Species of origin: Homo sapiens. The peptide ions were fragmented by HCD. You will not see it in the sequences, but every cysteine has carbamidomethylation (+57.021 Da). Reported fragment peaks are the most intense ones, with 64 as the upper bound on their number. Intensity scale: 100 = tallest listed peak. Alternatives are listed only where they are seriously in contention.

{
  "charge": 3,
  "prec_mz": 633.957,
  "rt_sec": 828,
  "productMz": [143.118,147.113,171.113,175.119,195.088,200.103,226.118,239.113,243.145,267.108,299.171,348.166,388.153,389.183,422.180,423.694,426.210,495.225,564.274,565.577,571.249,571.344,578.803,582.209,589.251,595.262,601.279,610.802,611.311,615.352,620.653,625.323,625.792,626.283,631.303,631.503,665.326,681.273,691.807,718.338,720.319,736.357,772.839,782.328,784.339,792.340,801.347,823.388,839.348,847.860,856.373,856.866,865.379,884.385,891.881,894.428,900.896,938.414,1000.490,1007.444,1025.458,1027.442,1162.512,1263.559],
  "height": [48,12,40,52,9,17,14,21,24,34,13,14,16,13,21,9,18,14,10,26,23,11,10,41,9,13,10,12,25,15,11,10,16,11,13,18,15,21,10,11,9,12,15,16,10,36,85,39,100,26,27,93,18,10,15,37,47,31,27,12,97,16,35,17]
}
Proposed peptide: VAQGSGHTHSVGTVCCSR [confident]
Elemental formula: C74H122N28O27S2; Calculated mass: 1898.8476 Da; Matched intensity: 61%; Bonds covered: 14 of 17; Protein match: Transducin beta-like protein 3 (TBL3, Q12788); Neutral mass: 1898.849 Da
Annotated peaks:
- y1, 175.119
- y3, 422.180
- y4, 582.209
- y5, 681.273
- y6, 782.328
- y7, 839.348
- y8, 938.414
- y9, 1025.458
- y10, 1162.512
- y11, 1263.559
- y14^2+, 772.839
- y15^2+, 801.347
- y16^2+, 865.379
- y17^2+, 900.896
- b2, 171.113
- b3, 299.171
- y9-18, 1007.444
- y12-18^2+, 691.807
- y13-18^2+, 720.319
- y15-18^2+, 792.340
- y16-18^2+, 856.373
- y16-17^2+, 856.866
- y17-18^2+, 891.881
- a2, 143.118
- int GH, 195.088
- int AQ, 200.103
- int HT, 239.113